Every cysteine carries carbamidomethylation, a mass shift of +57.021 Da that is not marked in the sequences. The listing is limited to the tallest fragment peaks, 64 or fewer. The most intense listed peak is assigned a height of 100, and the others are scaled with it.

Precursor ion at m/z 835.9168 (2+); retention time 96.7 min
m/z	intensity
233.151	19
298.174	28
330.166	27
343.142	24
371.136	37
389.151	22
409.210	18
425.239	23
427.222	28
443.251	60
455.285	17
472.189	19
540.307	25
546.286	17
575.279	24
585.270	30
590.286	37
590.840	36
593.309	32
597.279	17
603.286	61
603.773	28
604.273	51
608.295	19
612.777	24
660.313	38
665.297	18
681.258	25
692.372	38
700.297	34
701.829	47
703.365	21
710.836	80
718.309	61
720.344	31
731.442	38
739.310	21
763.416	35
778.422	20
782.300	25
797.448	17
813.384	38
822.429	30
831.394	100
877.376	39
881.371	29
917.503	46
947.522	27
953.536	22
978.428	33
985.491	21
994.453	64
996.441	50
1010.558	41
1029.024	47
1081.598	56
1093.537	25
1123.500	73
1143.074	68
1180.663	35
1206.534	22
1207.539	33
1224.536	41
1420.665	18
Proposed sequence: LDTLCDLYETLTIT [99%]
Mods: only the fixed ones | Chemical formula: C73H119N15O27S | Theoretical neutral mass: 1669.8121 Da | Matched intensity: 33% | Observed mass: 1669.819 Da | Termini: one end was not made by the enzyme | Residues the ladder does not order: L1-T3, L11-T12, I13-T14
Identified fragments: {"y2": 233.151, "b3": 330.166, "internal-LCD": 389.151, "b4-18": 425.239, "b4": 443.251, "b5-18": 585.270, "b5": 603.286, "b6-18": 700.297, "b6": 718.309, "b7-18": 813.384, "y7-18": 822.429, "b7": 831.394, "y8": 953.536, "b8": 994.453, "b9": 1123.500, "b10-18": 1206.534, "b10": 1224.536, "b12-18": 1420.665}

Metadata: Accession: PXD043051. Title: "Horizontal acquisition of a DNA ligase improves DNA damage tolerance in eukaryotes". The sample is from Adineta vaga. Conditions of this sample: material: whole animal soluble protein extract. Protein digestion was performed with trypsin. These spectra were measured on timsTOF Pro.